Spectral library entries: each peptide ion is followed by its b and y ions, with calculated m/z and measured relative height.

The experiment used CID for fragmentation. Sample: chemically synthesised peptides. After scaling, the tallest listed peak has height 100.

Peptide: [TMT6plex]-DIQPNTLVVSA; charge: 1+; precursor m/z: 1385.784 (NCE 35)
#1 (1110.636 100) "b8"
#2 (1209.704 89) "b9"
#3 (1011.567 52) "b7"
#4 (586.340 40) "b3"
#5 (1296.736 23) "b10"
#6 (898.483 18) "b6"
#7 (797.435 9) "b5"
#8 (458.281 5) "b2"
#9 (800.451 4) "y8"
#10 (683.393 1) "b4"

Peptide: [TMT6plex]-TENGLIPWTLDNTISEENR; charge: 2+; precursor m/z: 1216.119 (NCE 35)
#1 (1574.745 100) "y13"
#2 (857.493 67) "b6"
#3 (744.409 56) "b5"
#4 (962.454 45) "y8"
#5 (631.325 19) "b4"
#6 (1469.784 18) "b11"
#7 (1291.612 9) "y11"
#8 (1687.829 9) "y14"
#9 (1077.481 8) "y9"
#10 (1140.625 7) "b8"
#11 (574.303 6) "b3"
#12 (460.260 5) "b2"
#13 (1190.565 5) "y10"
#14 (1857.934 5) "y16"
#15 (634.279 4) "y5"
#16 (1477.692 3) "y12"
#17 (1971.977 3) "y17"
#18 (747.363 2) "y6"
#19 (848.411 2) "y7"
#20 (954.546 2) "b7"
#21 (1241.673 2) "b9"
#22 (1797.958 2) "b14"
#23 (1800.913 2) "y15"
#24 (418.204 1) "y3"
#25 (547.247 1) "y4"
#26 (900.960 1) "y15++"
#27 (986.492 1) "y17++"
#28 (1354.757 1) "b10"
#29 (1684.874 1) "b13"

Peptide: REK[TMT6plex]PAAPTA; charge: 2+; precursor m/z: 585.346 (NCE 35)
#1 (540.822 100) "b8++"
#2 (441.772 75) "b6++"
#3 (882.536 55) "b6"
#4 (527.282 46) "y6"
#5 (490.298 33) "b7++"
#6 (1013.583 26) "y8"
#7 (288.155 23) "y3"
#8 (406.253 22) "b5++"
#9 (884.540 22) "y7"
#10 (286.151 14) "b2"
#11 (442.774 12) "y7++"
#12 (643.409 12) "b3"
#13 (811.499 10) "b5"
#14 (359.193 6) "y4"
#15 (191.103 3) "y2"
#16 (430.230 2) "y5"